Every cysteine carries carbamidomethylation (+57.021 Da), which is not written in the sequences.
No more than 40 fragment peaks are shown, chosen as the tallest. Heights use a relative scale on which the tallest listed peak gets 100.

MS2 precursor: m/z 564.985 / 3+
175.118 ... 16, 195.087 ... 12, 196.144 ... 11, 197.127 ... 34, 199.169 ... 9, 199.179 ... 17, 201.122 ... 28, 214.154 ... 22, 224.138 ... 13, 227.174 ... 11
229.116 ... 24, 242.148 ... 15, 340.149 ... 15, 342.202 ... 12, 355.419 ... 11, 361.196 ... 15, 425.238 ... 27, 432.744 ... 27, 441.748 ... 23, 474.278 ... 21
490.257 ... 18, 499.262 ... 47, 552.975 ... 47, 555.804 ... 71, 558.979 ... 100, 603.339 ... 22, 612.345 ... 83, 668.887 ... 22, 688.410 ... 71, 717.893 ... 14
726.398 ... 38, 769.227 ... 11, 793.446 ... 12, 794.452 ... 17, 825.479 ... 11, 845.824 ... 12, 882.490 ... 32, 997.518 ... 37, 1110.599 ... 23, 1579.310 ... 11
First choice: QLDLLLDGHTLLWR
Probability: 99%
PTMs: none | Explained intensity: 81% | Cleavages seen: 10 of 13 | Measured neutral mass: 1691.933 Da
What each peak is: y1 = 175.118; y2 = 361.196; y3 = 474.278; y5 = 688.410; y7 = 882.490; y7++ = 441.748; y8 = 997.518; y8++ = 499.262; y9 = 1110.599; y9++ = 555.804; y10++ = 612.345; y11++ = 668.887; y12++ = 726.398; b2 = 242.148; y7-H2O++ = 432.744; y8-H2O++ = 490.257; y10-H2O++ = 603.339; y12-NH3++ = 717.893; b2-H2O = 224.138; b3-NH3 = 340.149; b7-H2O = 793.446; a2 = 214.154; parent-H2O+++ = 558.979; internal GH = 195.087; internal LL-CO = 199.179; internal LD-CO = 201.122; internal LL = 227.174; internal LD = 229.116; internal LDL = 342.202

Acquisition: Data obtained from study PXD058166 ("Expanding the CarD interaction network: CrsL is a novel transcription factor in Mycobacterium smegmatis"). Organism: Mycolicibacterium smegmatis. The sample: material: cells; genotype: ApeB-FLAG; treatment: anhydrotetracycline induction; dose: 10 ng/mL anhydrotetracycline; time: stationary phase (24 h); medium: Middlebrook 7H9 with 0.2% glycerol and 0.05% Tween 80; extract: anti-FLAG immunoprecipitation eluate. The digestion used trypsin. Spectra were acquired by HCD fragmentation; the instrument was Orbitrap Fusion Lumos.